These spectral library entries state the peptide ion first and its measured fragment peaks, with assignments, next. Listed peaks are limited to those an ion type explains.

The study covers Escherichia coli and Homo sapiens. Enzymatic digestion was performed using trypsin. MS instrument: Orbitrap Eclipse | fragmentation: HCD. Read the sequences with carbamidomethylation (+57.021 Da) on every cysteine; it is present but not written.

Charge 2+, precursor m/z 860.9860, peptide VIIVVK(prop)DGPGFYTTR
120.081 11.3% imm(F)
136.076 14.8% imm(Y)
171.149 4.7% internal-VV-CO
175.119 31.1% y1
185.165 47.9% a2
199.144 5.6% internal-VV
199.180 5.5% internal-II-CO
212.103 8.6% internal-GPG
213.160 84.7% b2
227.175 8.3% internal-II
276.167 5.9% y2
284.197 8.0% internal-VK(prop)
300.155 22.9% internal-K(prop)D
312.228 11.5% internal-IVV
326.244 69.8% b3
357.177 5.6% internal-K(prop)DG
377.215 9.8% y3
383.265 12.0% internal-VVK(prop)
397.317 7.6% a4
399.224 8.0% internal-VK(prop)D
425.313 34.4% b4
496.349 5.2% internal-IVVK(prop)
524.381 6.9% b5
540.277 14.3% y4
599.297 5.9% y10(2+)
648.832 4.3% y11(2+)
687.345 6.1% y5
765.413 4.1% b14-NH3(2+)
841.420 25.7% y7
881.422 5.5% y8-NH3
898.441 100.0% y8
996.449 4.5% y9-NH3
1013.468 61.2% y9
1197.589 66.5% y10
1296.656 57.7% y11
1395.719 28.8% y12
1508.804 9.3% y13
1509.807 10.0% y13 iso1
Assignment confidence: high

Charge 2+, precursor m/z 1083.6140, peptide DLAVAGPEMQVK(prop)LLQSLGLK
129.102 18.7% y1-H2O
147.113 10.9% y1
201.123 30.8% a2
226.118 24.7% internal-AGP
228.134 10.2% internal-VAG
229.118 59.3% b2
242.150 14.1% internal-AVA
284.124 10.4% internal-GPE
300.155 100.0% b3
317.218 20.2% y3
325.187 13.2% internal-VAGP
329.182 8.8% internal-LQS
355.235 8.8% internal-LLQ
359.173 7.3% internal-MQV
371.231 8.3% a4
399.224 27.7% b4
430.302 8.1% y4
470.264 9.5% b5
486.202 13.3% internal-PEMQ
517.335 16.1% y5
585.270 9.7% internal-PEMQV
645.394 14.6% y6
758.478 23.6% y7
769.389 7.3% internal-PEMQVK(prop)
871.562 19.2% y8
1055.684 27.8% y9
1154.750 24.0% y10
1282.810 18.1% y11
1413.854 15.4% y12
1639.944 25.1% y14
1696.966 24.5% y15
1768.000 17.5% y16
1769.003 21.7% y16 iso1
Assignment confidence: high